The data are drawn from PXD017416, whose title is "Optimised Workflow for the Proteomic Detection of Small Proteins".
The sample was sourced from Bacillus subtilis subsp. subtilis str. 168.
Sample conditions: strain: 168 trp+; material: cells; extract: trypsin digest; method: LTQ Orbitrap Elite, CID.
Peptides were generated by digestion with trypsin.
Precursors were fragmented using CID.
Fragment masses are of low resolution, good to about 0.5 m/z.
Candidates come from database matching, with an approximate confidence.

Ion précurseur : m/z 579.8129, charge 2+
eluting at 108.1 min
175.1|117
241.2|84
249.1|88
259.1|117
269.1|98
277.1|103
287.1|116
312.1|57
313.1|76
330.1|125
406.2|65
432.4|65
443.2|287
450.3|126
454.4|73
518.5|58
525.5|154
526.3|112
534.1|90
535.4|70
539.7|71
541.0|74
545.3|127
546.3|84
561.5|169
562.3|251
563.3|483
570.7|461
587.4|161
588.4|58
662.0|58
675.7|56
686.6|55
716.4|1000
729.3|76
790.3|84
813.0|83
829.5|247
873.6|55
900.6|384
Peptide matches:
- [+57.0215]-NSAIPMLDLK, 35%
Annotation: b(2)-H2O at 241.2 | b(2) at 259.1 | b(3)-H2O at 312.1 | b(3)-NH3 at 313.1 | b(3) at 330.1 | y(7)-H2O^2+ at 406.2 | b(4) at 443.2 | precursor-H2O^2+ at 570.7 | y(6) at 716.4 | y(7) at 829.5 | y(8) at 900.6